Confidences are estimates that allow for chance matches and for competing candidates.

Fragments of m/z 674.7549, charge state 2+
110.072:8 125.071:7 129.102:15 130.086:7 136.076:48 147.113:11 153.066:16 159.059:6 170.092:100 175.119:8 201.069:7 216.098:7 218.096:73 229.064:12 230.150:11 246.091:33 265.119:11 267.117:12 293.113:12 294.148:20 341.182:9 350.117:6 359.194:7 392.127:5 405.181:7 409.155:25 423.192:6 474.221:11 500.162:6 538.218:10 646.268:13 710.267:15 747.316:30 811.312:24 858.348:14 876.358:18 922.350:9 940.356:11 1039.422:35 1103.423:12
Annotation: 147.113 [y1], 294.148 [y2], 423.192 [y3], 538.218 [y4], 710.267 [y6], 811.312 [y7], 940.356 [y8], 1103.423 [y9], 246.091 [b2], 409.155 [b3], 129.102 [y1-H2O], 130.086 [y1-NH3], 230.150 [y2-CH4SO], 359.194 [y3-CH4SO], 405.181 [y3-H2O], 474.221 [y4-CH4SO], 646.268 [y6-CH4SO], 747.316 [y7-CH4SO], 876.358 [y8-CH4SO], 922.350 [y8-H2O], 1039.422 [y9-CH4SO], 229.064 [b2-NH3], 392.127 [b3-NH3], 218.096 [a2], 265.119 [int YE-CO], 293.113 [int YE], 136.076 [imm Y]
Sequences that fit:
1. NMYETGDDEM(ox)K 99%
Elemental formula: C53H81N13O24S2; Precursor error: -0.5 ppm; Bond coverage: 8 of 10; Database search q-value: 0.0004; Protein: Calcyclin-binding protein (LOC118271747, A0A2H1X061); Residues: 204-214; Observed mass: 1347.495 Da; Stretches of unproven order: N1-M2, G6-D7

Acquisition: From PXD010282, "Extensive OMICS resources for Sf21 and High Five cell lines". The study's record names Spodoptera frugiperda and Trichoplusia ni. Recorded for this sample: strain: Sf21; material: cells; extract: tryptic peptides, high pH reversed-phase prefractionated; method: MaxQuant Andromeda peak list, HCD FTMS. Protein digestion was performed with trypsin. Charge deconvolution was applied to those fragments whose charge was readable.